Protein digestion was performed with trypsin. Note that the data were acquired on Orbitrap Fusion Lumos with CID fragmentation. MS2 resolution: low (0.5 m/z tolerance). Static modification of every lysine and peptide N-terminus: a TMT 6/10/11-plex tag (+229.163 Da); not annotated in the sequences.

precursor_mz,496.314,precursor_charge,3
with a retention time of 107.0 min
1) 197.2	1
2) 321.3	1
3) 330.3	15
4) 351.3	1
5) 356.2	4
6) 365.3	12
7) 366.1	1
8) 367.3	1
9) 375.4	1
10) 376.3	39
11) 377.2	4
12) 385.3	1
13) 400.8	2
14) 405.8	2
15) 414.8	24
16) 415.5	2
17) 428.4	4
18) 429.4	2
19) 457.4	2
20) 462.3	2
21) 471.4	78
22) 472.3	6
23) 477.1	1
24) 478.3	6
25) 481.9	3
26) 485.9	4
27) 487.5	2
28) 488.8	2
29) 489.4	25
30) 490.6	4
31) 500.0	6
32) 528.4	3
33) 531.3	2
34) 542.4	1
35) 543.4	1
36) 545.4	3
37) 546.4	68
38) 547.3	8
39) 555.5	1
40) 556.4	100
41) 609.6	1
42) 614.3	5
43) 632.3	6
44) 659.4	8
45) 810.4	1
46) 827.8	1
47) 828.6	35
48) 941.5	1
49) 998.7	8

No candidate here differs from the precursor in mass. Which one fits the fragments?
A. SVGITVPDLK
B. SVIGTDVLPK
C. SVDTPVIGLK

C; SVDTPVIGLK. Matched b and y ions: 5 for A, 2 for B and 11 for C.

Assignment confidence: 0.99
Fragment assignments:
b(9)++ 556.4
b(7)++ or y(2)-H2O 471.4
y(3) 546.4
y(1) 376.3
b(6) 828.6
y(2) 489.4
b(6)++ 414.8
y(4)++ 330.3
b(5)++ 365.3
y(4) 659.4
b(8) 998.7
b(8)++ 500.0
b(4) 632.3
b(4)-H2O 614.3
b(5)-H2O++ 356.2
y(6)++ 428.4
y(1) 13C 377.2
y(3)-H2O 528.4